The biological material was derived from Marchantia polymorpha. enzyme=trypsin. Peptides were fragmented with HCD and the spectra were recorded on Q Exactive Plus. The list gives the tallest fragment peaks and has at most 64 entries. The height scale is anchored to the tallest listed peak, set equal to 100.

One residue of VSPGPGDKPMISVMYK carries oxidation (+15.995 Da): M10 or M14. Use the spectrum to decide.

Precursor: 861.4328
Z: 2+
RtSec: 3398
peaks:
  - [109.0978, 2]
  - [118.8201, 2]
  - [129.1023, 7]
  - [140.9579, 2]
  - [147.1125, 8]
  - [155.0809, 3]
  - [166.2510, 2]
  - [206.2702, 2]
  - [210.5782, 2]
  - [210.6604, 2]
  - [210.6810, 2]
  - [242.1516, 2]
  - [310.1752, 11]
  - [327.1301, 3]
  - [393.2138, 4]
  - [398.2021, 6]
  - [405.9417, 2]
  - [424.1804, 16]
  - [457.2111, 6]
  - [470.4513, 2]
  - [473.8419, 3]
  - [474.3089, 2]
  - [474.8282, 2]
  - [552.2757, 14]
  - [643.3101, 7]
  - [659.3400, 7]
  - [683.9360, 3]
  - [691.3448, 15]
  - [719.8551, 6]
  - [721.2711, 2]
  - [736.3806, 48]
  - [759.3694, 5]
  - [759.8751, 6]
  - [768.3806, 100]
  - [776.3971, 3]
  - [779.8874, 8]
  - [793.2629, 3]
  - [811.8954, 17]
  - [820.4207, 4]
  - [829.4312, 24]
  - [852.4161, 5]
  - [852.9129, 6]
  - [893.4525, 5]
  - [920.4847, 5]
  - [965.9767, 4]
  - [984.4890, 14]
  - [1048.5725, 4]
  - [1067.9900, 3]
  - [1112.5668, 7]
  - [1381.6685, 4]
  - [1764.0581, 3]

Site assignment: M14 (VSPGPGDKPMISVM(ox)YK). y3 at 457.2111 and y5 at 643.3101 can be explained by M14 but not by M10.

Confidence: very high
Assignments: [(129.1023, "y1-H2O"), (147.1125, "y1"), (155.0809, "internal PG"), (310.1752, "y2"), (327.1301, "internal GPGD"), (393.2138, "y3-CH4SO"), (398.2021, "internal PGDK"), (424.1804, "internal PGPGD"), (457.2111, "y3"), (552.2757, "internal PGPGDK"), (643.3101, "y5"), (691.3448, "y12++"), (719.8551, "y13++"), (736.3806, "y14-CH4SO++"), (759.3694, "y14-H2O++"), (759.8751, "y14-NH3++"), (768.3806, "y14++"), (811.8954, "y15++"), (829.4312, "p-CH4SO++"), (852.9129, "p-NH3++"), (920.4847, "y8-CH4SO"), (984.4890, "y8")]